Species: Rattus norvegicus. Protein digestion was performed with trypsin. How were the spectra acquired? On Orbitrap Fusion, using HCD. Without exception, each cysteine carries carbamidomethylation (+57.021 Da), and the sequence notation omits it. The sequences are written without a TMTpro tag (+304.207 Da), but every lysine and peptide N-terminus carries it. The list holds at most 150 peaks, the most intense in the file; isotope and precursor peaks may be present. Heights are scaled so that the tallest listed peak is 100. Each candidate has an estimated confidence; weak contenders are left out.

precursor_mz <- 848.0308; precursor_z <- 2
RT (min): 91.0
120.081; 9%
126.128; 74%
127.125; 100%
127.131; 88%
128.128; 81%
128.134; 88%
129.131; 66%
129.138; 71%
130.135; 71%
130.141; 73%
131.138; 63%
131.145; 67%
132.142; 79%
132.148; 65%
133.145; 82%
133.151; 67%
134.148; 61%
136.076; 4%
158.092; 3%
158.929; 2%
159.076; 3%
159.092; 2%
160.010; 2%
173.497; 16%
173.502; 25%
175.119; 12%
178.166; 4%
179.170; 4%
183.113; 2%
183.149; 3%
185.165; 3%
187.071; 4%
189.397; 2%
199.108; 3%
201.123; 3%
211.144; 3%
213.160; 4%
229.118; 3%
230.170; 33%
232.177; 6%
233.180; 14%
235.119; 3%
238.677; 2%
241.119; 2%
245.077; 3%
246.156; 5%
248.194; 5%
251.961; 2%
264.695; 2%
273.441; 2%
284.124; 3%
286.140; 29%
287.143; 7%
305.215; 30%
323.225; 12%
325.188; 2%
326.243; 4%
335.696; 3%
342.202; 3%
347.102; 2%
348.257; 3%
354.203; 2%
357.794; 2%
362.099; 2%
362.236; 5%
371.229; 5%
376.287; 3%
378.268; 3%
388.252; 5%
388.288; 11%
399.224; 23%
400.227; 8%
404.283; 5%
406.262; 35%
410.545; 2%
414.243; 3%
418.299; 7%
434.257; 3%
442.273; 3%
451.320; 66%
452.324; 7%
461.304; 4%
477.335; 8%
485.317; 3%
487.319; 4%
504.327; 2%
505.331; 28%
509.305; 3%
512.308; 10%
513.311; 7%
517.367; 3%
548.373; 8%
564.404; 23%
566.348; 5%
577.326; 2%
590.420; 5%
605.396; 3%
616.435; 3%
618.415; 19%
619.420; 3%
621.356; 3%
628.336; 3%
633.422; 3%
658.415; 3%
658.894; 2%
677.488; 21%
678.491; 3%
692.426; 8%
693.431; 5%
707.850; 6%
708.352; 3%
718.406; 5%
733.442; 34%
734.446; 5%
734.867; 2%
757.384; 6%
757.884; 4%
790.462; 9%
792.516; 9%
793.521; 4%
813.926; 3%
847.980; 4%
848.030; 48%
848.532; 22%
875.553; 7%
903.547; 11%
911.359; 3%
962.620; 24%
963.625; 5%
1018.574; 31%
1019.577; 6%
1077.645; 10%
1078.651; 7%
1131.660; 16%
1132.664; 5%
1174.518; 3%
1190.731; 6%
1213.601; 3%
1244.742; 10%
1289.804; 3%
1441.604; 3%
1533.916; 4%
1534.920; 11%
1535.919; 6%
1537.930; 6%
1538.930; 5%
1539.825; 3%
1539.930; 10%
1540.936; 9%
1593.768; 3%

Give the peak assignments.
451.320  y1 +K
564.404  y2 +L
677.488  y3 +L
792.516  y4 +D
962.620  y6 +GL
1077.645  y7 +D
1190.731  y8 +I
1289.804  y9 +V
406.262  b1 +T
505.331  b2 +V
618.415  b3 +I
733.442  b4 +D
790.462  b5 +G
903.547  b6 +L
1018.574  b7 +D
1131.660  b8 +L
1244.742  b9 +L
487.319  b2-H2O
378.268  a1
477.335  a2
590.420  a3
875.553  a6
848.030  parent^2
185.165  internal-VI-CO
201.123  internal-ID-CO
213.160  internal-VI
229.118  internal-ID
286.140  internal-IDG
342.202  internal-LDL
399.224  internal-IDGL
305.215  intact tag
126.128  reporter ion
127.125  reporter ion
127.131  reporter ion
128.128  reporter ion
128.134  reporter ion
129.131  reporter ion
129.138  reporter ion
130.135  reporter ion
130.141  reporter ion
131.138  reporter ion
131.145  reporter ion
132.142  reporter ion
132.148  reporter ion
133.145  reporter ion
133.151  reporter ion
134.148  reporter ion
287.143  internal-IDG M+1
400.227  internal-IDGL M+1
452.324  y1 M+1
619.420  b3 M+1
678.491  y3 M+1
734.446  b4 M+1
793.521  y4 M+1
848.532  parent^2 M+1
963.625  y6 M+1
1019.577  b7 M+1
1078.651  y7 M+1
1132.664  b8 M+1

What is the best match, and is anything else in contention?
TVIDGLDLLK
Estimated confidence: firm

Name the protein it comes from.
Nonsense-mediated mRNA decay factor (Smg5, E9PU03), residues 888 to 897.

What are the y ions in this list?
y1, y2, y3, y4, y6, y7, y8 and y9.

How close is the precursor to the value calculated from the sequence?
From the calculated m/z, 848.0310, an error of -0.3 ppm follows.

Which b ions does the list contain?
b1, b2, b3, b4, b5, b6, b7, b8 and b9.